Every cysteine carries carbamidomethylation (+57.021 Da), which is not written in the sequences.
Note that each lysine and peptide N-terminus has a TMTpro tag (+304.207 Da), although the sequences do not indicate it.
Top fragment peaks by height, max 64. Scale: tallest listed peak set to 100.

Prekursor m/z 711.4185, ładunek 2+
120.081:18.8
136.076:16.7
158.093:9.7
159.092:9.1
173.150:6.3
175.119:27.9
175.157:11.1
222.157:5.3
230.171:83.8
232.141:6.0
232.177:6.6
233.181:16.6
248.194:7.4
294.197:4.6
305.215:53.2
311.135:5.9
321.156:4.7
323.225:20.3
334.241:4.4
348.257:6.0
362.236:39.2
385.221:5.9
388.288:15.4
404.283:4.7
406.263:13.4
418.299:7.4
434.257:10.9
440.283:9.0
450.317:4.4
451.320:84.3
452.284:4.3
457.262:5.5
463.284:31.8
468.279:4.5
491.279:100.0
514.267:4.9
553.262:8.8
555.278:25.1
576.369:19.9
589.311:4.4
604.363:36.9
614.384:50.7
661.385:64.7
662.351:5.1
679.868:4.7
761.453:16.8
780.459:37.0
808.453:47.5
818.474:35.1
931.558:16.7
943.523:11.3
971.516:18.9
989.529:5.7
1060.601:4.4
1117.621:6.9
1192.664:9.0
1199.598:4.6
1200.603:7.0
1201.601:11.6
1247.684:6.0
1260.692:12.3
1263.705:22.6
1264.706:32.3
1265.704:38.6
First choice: GELGFYK
Certainty: almost certain
Chemical formula: C55[13C]14H106N10[15N]4O17 | Precursor neutral mass: 1420.822 Da
Fragment ions: 491.28 [b2]; 451.32 [y1]; 661.39 [b4]; 305.22 [tag ion]; 614.38 [y2]; 808.45 [b5]; 362.24 [b1]; 780.46 [a5]; 604.36 [b3]; 818.47 [y4]; 463.28 [a2]; 576.37 [a3]; 971.52 [b6]; 120.08 [imm(F)]; 761.45 [y3]; 931.56 [y5]; 136.08 [imm(Y)]; 943.52 [a6]; 1060.60 [y6]; 334.24 [a1]

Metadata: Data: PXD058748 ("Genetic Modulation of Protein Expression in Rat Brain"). Sample: Rattus norvegicus. The sample: material: whole brain. Protein cleavage by trypsin. The instrument was Orbitrap Fusion, and the fragmentation method was HCD.